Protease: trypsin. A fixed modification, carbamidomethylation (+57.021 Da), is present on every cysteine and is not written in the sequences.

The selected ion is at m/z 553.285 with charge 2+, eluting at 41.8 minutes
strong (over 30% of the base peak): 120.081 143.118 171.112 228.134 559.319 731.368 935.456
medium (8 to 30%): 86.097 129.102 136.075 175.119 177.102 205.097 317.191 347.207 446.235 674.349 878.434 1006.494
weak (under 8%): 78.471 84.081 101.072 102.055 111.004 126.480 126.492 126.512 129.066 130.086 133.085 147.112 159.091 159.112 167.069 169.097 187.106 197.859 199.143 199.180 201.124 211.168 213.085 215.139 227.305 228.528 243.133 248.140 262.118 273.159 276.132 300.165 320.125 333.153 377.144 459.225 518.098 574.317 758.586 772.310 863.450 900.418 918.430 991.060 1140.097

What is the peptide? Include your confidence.
VAGFGDLEAAR [very high]

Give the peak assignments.
731.368 y7
935.456 y9
143.118 a2
171.112 b2
559.319 y5
120.081 imm. F
228.134 b3
1006.494 y10
177.102 int(GF-CO)
86.097 imm. L/I
878.434 y8
674.349 y6
446.235 y4
317.191 y3
175.119 y1
205.097 int(GF)
215.139 int(LE-CO)
243.133 int(LE)
320.125 int(FGD)
276.132 int(AGF)
459.225 y9-H2O^2+
918.430 y9-NH3
333.153 int(AGFG)
377.144 int(GFGD)
129.066 int(AG)
262.118 int(GFG)
300.165 y3-NH3
102.055 imm. E
101.072 int(AG-CO)

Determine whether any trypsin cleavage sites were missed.
None present.

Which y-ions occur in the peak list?
y1, y3, y4, y5, y6, y7, y8, y9 and y10.

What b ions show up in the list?
b2 and b3.

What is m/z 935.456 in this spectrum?
The ion y9 gives the peak at m/z 935.456; it corresponds to the last 9 residues (GFGDLEAAR), charge 1+.